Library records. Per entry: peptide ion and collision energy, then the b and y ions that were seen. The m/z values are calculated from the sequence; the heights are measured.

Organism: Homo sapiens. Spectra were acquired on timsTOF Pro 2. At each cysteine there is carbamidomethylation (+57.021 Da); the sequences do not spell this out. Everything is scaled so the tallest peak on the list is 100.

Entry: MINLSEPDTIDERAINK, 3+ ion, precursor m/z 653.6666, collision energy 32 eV
359.17 ... 100 <b3> / 857.93 ... 96 <y15^2> / 636.33 ... 72 <y11^2> / 849.92 ... 54 <b15^2>
744.37 ... 52 <y13^2> / 700.85 ... 45 <y12^2> / 601.38 ... 43 <y5> / 1059.58 ... 42 <y9>
559.29 ... 42 <b5> / 793.38 ... 42 <b14^2> / 785.39 ... 41 <b7> / 914.48 ... 41 <y16^2>
245.13 ... 40 <b2> / 530.29 ... 39 <y9^2> / 472.26 ... 39 <b4> / 800.91 ... 33 <y14^2>
757.86 ... 30 <b13^2> / 587.81 ... 27 <y10^2> / 845.45 ... 25 <y7> / 374.24 ... 24 <y3>
1174.61 ... 22 <y10> / 1400.70 ... 22 <y12> / 730.42 ... 21 <y6> / 1271.66 ... 20 <y11>
958.53 ... 18 <y8>

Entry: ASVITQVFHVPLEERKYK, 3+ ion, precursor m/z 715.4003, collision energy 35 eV
887.49 ... 100 <y14^2> / 944.03 ... 42 <y15^2> / 258.14 ... 32 <b3> / 1037.08 ... 31 <y17^2>
649.86 ... 30 <y10^2> / 438.27 ... 27 <y3> / 852.46 ... 26 <y6> / 836.96 ... 25 <y13^2>
999.54 ... 25 <b17^2> / 371.23 ... 24 <b4> / 723.40 ... 24 <y11^2> / 531.80 ... 23 <y8^2>
846.47 ... 21 <b8> / 772.93 ... 21 <y12^2> / 993.56 ... 19 <y16^2> / 472.28 ... 18 <b5>
600.34 ... 18 <b6> / 594.37 ... 17 <y4> / 581.33 ... 15 <y9^2> / 699.40 ... 15 <b7>
1082.60 ... 15 <b10> / 723.41 ... 13 <y5> / 965.54 ... 13 <y7> / 1062.59 ... 13 <y8>
1298.72 ... 11 <y10> / 1161.66 ... 11 <y9> / 983.53 ... 2 <b9>

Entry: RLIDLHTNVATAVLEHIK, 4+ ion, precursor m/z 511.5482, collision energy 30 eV
260.20 ... 100 <y2> / 531.81 ... 96 <b9^2> / 617.85 ... 95 <b11^2> / 526.30 ... 78 <y4>
639.38 ... 75 <y5> / 397.26 ... 74 <y3> / 482.27 ... 56 <b8^2> / 498.30 ... 53 <b4>
738.45 ... 47 <y6> / 611.39 ... 46 <b5> / 910.54 ... 46 <y8> / 383.28 ... 44 <b3>
809.49 ... 44 <y7> / 981.57 ... 38 <y9> / 1133.64 ... 33 <b10>

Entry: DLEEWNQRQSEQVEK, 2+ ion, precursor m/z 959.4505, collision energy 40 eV
375.22 ... 100 <y3> / 1245.62 ... 86 <y10> / 632.33 ... 48 <y5> / 1003.52 ... 39 <y8>
1642.75 ... 34 <b13>

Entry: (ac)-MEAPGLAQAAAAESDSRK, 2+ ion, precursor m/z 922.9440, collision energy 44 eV
303.10 ... 100 <b2> / 863.42 ... 97 <y8> / 374.14 ... 92 <b3> / 528.21 ... 80 <b5>
721.35 ... 60 <y6> / 712.33 ... 55 <b7> / 1471.75 ... 54 <y15> / 792.38 ... 50 <y7>
982.47 ... 49 <b10> / 1374.70 ... 43 <y14> / 911.43 ... 42 <b9> / 592.30 ... 34 <y5>
1204.59 ... 34 <y12> / 390.25 ... 17 <y3> / 934.46 ... 7 <y9> / 1124.54 ... 7 <b12>

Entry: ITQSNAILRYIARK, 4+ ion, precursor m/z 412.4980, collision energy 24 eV
716.92 ... 100 <y12^2> / 460.30 ... 99 <y7^2> / 609.38 ... 83 <y10^2> / 552.36 ... 78 <y9^2>
516.84 ... 66 <y8^2> / 215.14 ... 64 <b2> / 374.25 ... 62 <y3> / 487.34 ... 58 <y4>
652.89 ... 52 <y11^2> / 650.40 ... 41 <y5> / 767.45 ... 5 <y13^2>